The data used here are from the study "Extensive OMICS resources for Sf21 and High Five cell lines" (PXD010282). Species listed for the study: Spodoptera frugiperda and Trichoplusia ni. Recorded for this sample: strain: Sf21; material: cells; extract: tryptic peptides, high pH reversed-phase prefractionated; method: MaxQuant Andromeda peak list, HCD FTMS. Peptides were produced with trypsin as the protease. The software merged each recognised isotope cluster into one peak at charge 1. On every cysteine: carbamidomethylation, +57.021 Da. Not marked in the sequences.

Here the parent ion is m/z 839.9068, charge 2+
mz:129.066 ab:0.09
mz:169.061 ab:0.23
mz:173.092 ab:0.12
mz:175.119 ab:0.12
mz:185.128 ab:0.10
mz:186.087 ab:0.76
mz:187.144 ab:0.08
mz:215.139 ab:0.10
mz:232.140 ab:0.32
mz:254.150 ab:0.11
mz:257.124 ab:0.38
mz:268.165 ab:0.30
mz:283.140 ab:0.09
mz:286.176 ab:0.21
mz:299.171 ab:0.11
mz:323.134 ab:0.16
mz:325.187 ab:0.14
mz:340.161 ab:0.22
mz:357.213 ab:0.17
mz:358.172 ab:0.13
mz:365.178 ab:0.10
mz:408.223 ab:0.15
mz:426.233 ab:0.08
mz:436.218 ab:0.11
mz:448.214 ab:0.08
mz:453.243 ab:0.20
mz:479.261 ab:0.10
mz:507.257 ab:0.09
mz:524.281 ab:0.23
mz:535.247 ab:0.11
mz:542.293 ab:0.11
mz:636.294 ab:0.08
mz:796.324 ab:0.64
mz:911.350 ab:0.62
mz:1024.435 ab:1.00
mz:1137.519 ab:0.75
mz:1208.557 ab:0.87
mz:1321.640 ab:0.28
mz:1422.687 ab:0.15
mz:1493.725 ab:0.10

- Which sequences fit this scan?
  GQATLAIIDCTSSEGR
Conf.: very strong, 99%

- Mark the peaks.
  169.061 (b2-NH3), 173.092 (AT internal), 175.119 (y1), 185.128 (LA internal), 186.087 (b2), 187.144 (TL-CO internal), 215.139 (TL internal), 232.140 (y2), 257.124 (b3), 268.165 (ATL-H2O internal), 286.176 (ATL internal), 340.161 (b4-H2O), 357.213 (ATLA internal), 358.172 (b4), 448.214 (y4), 453.243 (b5-H2O), 524.281 (b6-H2O), 535.247 (y5), 542.293 (b6), 636.294 (y6), 796.324 (y7), 911.350 (y8), 1024.435 (y9), 1137.519 (y10), 1208.557 (y11), 1321.640 (y12), 1422.687 (y13), 1493.725 (y14)

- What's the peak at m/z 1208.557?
  The ion observed at m/z 1208.557 is y11. It represents the last 11 residues (AIIDCTSSEGR), charge 1+.

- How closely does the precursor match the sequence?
  Error in ppm: -0.1 (calculated m/z 839.9069).